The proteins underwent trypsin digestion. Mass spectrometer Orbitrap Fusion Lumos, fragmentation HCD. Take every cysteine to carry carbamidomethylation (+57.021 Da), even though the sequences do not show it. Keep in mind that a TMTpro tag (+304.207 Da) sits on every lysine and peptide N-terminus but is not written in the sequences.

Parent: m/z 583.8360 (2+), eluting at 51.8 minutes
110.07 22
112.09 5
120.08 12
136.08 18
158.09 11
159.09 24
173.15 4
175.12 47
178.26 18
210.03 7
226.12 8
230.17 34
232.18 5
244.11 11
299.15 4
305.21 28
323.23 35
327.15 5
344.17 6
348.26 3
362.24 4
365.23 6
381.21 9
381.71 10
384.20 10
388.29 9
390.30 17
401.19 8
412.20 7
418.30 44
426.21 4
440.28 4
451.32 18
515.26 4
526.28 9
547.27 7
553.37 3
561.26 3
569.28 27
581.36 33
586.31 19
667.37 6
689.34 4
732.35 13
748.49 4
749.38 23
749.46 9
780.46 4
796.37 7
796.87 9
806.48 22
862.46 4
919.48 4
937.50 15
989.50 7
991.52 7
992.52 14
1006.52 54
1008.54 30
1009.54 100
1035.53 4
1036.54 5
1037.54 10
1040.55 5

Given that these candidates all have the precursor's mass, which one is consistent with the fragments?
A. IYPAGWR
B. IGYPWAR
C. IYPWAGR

IYPAGWR, labeled A.

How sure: confident
Peak identities:
imm(R-NH3) 112.09
imm(Y) 136.08
y1-NH3 158.09
imm(W) 159.09
y1 175.12
PAG internal 226.12
tag ion 305.21
y2-NH3 344.17
a1 390.30
y3-NH3 401.19
PAGW internal 412.20
b1 418.30
a2 553.37
y5-NH3 569.28
b2 581.36
y5 586.31
y6-NH3 732.35
y6 749.38
b4 749.46
b5 806.48